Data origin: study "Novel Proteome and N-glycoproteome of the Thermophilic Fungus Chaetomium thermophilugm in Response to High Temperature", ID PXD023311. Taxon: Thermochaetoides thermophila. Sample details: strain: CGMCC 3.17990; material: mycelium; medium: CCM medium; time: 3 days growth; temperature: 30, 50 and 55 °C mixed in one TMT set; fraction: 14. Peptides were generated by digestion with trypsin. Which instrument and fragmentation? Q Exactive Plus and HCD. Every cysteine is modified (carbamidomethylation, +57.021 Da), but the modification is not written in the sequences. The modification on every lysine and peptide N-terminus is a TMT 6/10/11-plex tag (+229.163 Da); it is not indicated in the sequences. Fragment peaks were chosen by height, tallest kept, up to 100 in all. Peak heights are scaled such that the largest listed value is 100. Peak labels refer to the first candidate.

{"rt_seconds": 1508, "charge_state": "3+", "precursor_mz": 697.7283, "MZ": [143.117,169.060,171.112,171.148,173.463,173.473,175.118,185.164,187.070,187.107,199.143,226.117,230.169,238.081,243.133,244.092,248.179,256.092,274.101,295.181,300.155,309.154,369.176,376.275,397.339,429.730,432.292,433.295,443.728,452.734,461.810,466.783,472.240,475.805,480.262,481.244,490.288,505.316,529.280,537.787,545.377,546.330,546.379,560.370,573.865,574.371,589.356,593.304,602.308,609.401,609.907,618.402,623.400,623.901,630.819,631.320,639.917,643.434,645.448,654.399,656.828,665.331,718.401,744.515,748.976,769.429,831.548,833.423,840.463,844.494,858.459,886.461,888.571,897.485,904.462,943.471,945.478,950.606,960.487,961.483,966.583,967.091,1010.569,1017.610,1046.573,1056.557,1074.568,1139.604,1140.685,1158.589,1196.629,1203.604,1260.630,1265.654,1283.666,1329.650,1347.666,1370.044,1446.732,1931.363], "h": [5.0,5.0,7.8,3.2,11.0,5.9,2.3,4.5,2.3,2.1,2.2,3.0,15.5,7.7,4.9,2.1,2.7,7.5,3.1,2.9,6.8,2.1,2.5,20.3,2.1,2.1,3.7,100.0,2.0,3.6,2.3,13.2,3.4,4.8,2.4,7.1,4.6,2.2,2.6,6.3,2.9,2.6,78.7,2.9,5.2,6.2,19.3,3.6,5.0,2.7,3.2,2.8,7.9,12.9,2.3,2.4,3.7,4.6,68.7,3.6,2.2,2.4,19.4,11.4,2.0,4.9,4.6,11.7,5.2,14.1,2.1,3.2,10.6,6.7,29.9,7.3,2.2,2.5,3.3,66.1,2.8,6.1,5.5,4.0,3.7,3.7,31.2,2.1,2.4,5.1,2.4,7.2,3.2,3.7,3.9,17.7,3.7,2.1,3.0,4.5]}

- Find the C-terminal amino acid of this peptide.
  The residue is lysine (K).

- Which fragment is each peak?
  433.295 -> y2 | 546.379 -> y3 | 645.448 -> y4 | 961.483 -> b7 | 1074.568 -> b8 | 904.462 -> b6 | 376.275 -> y1 | 718.401 -> b4 | 589.356 -> b3 | 1329.650 -> b11-H2O | 230.169 -> cleaved tag | 833.423 -> b5 | 744.515 -> y5 | 888.571 -> y7 | 171.112 -> GL internal | 256.092 -> EGS-H2O internal | 943.471 -> b7-H2O | 1203.604 -> b9 | 300.155 -> GLE internal | 897.485 -> b7-CH4SO | 1010.569 -> b8-CH4SO | 840.463 -> b6-CH4SO | 143.117 -> GL-CO internal | 243.133 -> LE internal | 769.429 -> b5-CH4SO | 490.288 -> b2 | 831.548 -> y6 | 1017.610 -> y8 | 1283.666 -> b11-CH4SO | 1347.666 -> b11 | 1046.573 -> a8 | 1056.557 -> b8-H2O | 654.399 -> b4-CH4SO | 1260.630 -> b10 | 171.148 -> VV-CO internal | 274.101 -> EGS internal | 1446.732 -> b12 | 1196.629 -> b10-CH4SO | 187.070 -> N(deam)A internal | 199.143 -> VV internal | 244.092 -> N(deam)AG internal | 187.107 -> SV internal | 1139.604 -> b9-CH4SO

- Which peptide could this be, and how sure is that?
  1. M(ox)IVEN(deam)AGLEGSVVIGK (confidence 99%)

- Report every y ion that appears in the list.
  y1, y2, y3, y4, y5, y6, y7 and y8.

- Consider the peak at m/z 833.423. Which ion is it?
  m/z 833.423 is identified as b5, representing the first 5 residues (MIVEN), charge 1+.